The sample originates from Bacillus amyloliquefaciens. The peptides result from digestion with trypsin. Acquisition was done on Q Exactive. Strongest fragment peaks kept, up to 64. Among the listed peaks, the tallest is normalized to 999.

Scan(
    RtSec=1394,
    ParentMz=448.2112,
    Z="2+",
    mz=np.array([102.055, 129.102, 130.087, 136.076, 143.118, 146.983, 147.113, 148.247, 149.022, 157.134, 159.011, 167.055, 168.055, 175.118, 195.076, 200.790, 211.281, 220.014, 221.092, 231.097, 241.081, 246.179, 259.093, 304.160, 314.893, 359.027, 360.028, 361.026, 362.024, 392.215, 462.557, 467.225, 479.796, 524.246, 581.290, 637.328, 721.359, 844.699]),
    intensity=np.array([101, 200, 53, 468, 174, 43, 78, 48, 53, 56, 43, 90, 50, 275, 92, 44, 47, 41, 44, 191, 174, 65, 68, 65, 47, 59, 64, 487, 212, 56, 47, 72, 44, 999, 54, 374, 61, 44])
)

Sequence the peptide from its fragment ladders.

The uncharged mass of the precursor at m/z 448.2112 (2+) is 894.408 Da.

y-ion ladder, read starting at the C-terminus, from H2O plus a proton (19.018):
y1 175.118: +156.100 = R
y2 304.160: +129.042 = E
y3 467.225: +163.065 = Y
y4 524.246: +57.021 = G
y5 637.328: +113.082 = L/I
Last y ion to MH+: 258.09 = possibly E + E

Partial sequence: [gap 258.09]LGYER. Mass does not tell L from I, so L stands for either.

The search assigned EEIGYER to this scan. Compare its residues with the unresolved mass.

258.09 = EE (calculated 258.085)
The peptide's calculated mass is 894.408 Da.

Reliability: 99%
Matched peaks:
524.246	y4
136.076	immonium Y
637.328	y5
175.118	y1
231.097	a2
241.081	b2-H2O
102.055	a1
467.225	y3
259.093	b2
304.160	y2
221.092	int. GY